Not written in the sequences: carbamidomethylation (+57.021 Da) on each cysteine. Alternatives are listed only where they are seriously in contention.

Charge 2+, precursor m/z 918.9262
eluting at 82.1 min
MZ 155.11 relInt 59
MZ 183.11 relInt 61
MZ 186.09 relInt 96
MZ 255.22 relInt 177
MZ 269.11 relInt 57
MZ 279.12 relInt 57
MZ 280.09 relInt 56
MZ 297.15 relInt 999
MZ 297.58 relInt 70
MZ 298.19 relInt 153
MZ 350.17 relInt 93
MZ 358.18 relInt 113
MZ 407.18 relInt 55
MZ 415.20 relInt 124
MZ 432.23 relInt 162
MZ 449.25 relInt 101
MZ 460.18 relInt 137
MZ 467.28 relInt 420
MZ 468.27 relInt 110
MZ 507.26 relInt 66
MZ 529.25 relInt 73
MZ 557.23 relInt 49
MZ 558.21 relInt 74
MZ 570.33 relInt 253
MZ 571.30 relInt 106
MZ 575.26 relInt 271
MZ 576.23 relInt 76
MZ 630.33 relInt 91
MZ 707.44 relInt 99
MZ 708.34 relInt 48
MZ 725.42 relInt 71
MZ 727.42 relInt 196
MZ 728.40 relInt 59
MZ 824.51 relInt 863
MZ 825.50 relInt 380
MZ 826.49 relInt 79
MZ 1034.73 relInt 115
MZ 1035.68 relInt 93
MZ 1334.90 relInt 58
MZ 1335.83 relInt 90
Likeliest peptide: MDDHLPNLVNLSEDPQ, about even or QSQESKDQFEVNNQR, less likely
Different peptides fit this precursor.
Neutral mass: 1835.838 Da
Fragment matches (first sequence):
- y5-H2O, 557.23
- y5-NH3, 558.21
- y5, 575.26
- y5 isotope, 576.23

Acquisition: Proteins were subjected to digestion with trypsin. The data were collected using HCD fragmentation. Fragment m/z values are accurate only to about 0.5.